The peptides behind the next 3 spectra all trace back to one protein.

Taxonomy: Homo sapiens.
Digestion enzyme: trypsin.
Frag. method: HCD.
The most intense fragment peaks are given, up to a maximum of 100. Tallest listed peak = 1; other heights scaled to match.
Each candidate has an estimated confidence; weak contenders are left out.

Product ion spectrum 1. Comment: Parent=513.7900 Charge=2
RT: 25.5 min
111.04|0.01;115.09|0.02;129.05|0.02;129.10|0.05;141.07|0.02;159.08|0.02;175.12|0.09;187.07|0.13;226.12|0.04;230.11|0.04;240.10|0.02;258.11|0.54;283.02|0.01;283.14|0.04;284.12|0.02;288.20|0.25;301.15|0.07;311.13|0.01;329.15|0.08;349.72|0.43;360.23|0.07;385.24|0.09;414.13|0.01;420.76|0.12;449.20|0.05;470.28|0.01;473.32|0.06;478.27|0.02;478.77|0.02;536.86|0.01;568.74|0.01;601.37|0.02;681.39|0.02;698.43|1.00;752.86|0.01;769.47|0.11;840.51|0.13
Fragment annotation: 175.12 [y1] | 360.23 [y3] | 473.32 [y4] | 601.37 [y5] | 698.43 [y6] | 349.72 [y6^2] | 769.47 [y7] | 385.24 [y7^2] | 840.51 [y8] | 420.76 [y8^2] | 478.27 [y9^2] | 187.07 [b2] | 258.11 [b3] | 329.15 [b4] | 240.10 [b3-H2O] | 311.13 [b4-H2O] | 159.08 [a2] | 230.11 [a3] | 301.15 [a4] | 226.12 [int(PQ)]
Candidate: ADAAPQLGKR 99%

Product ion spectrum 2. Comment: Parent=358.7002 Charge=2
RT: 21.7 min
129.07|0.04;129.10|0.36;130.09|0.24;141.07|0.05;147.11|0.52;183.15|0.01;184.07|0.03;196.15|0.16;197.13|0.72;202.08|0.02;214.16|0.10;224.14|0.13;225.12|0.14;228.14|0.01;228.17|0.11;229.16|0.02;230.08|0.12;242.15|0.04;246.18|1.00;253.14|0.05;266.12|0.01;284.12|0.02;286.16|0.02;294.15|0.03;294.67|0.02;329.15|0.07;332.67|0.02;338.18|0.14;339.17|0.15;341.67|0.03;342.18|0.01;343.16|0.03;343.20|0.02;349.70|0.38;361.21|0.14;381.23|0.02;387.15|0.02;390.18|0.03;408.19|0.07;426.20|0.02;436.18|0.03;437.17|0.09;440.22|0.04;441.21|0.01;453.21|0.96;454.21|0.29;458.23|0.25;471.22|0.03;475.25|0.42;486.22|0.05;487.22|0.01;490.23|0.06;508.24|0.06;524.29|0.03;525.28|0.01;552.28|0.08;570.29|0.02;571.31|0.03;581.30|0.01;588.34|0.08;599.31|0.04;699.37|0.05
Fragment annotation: 147.11 [y1] | 246.18 [y2] | 361.21 [y3] | 475.25 [y4] | 588.34 [y5] | 294.67 [y5^2] | 242.15 [b2] | 471.22 [b4] | 570.29 [b5] | 129.10 [y1-H2O] | 130.09 [y1-NH3] | 228.17 [y2-H2O] | 229.16 [y2-NH3] | 343.20 [y3-H2O] | 458.23 [y4-NH3] | 571.31 [y5-NH3] | 286.16 [y5-NH3^2] | 224.14 [b2-H2O] | 225.12 [b2-NH3] | 338.18 [b3-H2O] | 339.17 [b3-NH3] | 453.21 [b4-H2O] | 552.28 [b5-H2O] | 214.16 [a2] | 349.70 [prec-H2O^2] | 202.08 [int(ND-CO)] | 228.14 [int(LN)] | 230.08 [int(ND)] | 329.15 [int(NDV)] | 343.16 [int(LND)]
Candidate: QLNDVK 99%

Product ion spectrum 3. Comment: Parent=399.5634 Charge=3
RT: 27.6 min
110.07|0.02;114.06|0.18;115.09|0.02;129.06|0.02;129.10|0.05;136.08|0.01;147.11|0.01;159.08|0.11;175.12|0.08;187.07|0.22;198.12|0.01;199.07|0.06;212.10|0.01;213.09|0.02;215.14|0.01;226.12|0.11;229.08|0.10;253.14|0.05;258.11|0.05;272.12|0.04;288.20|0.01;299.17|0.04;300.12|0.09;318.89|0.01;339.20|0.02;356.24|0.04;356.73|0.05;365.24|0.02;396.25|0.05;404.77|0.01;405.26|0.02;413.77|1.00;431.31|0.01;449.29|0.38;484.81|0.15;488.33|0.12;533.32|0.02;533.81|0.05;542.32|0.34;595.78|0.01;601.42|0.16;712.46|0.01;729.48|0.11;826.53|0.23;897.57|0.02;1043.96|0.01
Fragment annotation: 147.11 [y1] | 431.31 [y3] | 488.33 [y4] | 601.42 [y5] | 729.48 [y6] | 365.24 [y6^2] | 826.53 [y7] | 413.77 [y7^2] | 897.57 [y8] | 449.29 [y8^2] | 484.81 [y9^2] | 542.32 [y10^2] | 114.06 [b1] | 229.08 [b2] | 300.12 [b3] | 129.10 [y1-H2O] | 712.46 [y6-NH3] | 356.73 [y6-NH3^2] | 405.26 [y7-NH3^2] | 533.32 [y10-H2O^2] | 533.81 [y10-NH3^2] | 272.12 [a3] | 159.08 [int(DA-CO)] | 187.07 [int(DA)] | 198.12 [int(PQ-CO)] | 226.12 [int(PQ)] | 258.11 [int(DAA)] | 339.20 [int(PQL)]
Candidate: [Acetyl]-ADAAPQLGKRK 99%

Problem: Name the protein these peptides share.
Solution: m7GpppX diphosphatase (DCPS, Q96C86).

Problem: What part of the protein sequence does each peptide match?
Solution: ADAAPQLGKR (2-11), ADAAPQLGKRK (2-12), QLNDVK (123-128).

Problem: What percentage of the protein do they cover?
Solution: The protein has 337 residues and they cover 17 of them (5%).